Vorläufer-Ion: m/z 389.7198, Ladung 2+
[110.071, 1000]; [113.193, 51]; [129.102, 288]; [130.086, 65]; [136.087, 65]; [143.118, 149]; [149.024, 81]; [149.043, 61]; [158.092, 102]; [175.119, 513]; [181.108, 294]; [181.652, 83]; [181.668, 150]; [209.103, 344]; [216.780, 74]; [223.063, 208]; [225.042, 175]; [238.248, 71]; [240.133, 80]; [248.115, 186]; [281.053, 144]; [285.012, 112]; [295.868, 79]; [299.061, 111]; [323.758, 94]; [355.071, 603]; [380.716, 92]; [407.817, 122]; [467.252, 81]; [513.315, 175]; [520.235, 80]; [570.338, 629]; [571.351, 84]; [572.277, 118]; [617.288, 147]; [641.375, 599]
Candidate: HAGPAAVR (confident, 99%)
Calculated monoisotopic mass: 777.4246 Da
Error: +0.6 ppm
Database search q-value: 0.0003
Protein match: Acyl-CoA dehydrogenase IpdE2 (ipdE2, I6YCF5)
Stretches of unproven order: P4-V7
Peak assignments: immonium H = 110.071, y1-NH3 = 158.092, y1 = 175.119, a2 = 181.108, b2 = 209.103, internal PAA = 240.133, b3-H2O = 248.115, prec-H2O++ = 380.716, y5 = 513.315, y6 = 570.338, y7 = 641.375

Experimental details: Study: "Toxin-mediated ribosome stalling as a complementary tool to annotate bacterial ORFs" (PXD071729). The biological source of the sample is Mycobacterium tuberculosis H37Rv. Enzyme used for proteolysis: trypsin. Which instrument? Orbitrap Eclipse.